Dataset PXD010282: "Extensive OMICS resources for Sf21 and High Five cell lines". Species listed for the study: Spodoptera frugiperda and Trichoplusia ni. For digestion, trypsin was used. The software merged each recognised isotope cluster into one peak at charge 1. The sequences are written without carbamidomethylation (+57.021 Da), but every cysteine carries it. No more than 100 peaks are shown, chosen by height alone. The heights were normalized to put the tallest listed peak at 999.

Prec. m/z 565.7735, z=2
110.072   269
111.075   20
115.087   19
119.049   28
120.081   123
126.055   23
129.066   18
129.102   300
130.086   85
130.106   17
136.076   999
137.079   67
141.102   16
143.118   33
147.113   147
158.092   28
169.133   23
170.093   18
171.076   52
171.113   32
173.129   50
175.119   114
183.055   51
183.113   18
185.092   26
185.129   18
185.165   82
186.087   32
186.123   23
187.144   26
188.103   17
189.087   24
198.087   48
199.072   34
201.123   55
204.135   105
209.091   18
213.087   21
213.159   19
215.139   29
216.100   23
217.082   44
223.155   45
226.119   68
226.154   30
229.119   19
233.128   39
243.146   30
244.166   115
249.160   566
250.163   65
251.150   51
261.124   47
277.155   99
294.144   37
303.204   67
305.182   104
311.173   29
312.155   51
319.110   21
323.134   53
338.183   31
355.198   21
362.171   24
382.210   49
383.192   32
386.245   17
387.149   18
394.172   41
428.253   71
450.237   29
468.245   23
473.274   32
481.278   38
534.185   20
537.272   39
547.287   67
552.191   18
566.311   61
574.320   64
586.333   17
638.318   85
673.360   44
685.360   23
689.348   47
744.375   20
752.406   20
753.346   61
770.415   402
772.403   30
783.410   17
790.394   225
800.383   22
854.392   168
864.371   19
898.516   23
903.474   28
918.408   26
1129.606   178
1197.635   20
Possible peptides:
* YLTDTSM(ox)VGK, probability 99%
Molecular formula: C48H79N11O18S
Calculated mass: 1129.5325 Da
Explained intensity: 48%
Species: Spodoptera frugiperda
Observed mass: 1129.532 Da
Ions assigned:
* 147.113 = y1
* 204.135 = y2
* 303.204 = y3
* 450.237 = y4
* 537.272 = y5
* 638.318 = y6
* 753.346 = y7
* 854.392 = y8
* 277.155 = b2
* 129.102 = y1-H2O
* 130.086 = y1-NH3
* 186.123 = y2-H2O
* 473.274 = y5-CH4SO
* 574.320 = y6-CH4SO
* 689.348 = y7-CH4SO
* 790.394 = y8-CH4SO
* 903.474 = y9-CH4SO
* 249.160 = a2
* 136.076 = immonium Y
* 130.106 = y1-H2O 13C
* 137.079 = immonium Y 13C
* 250.163 = a2 13C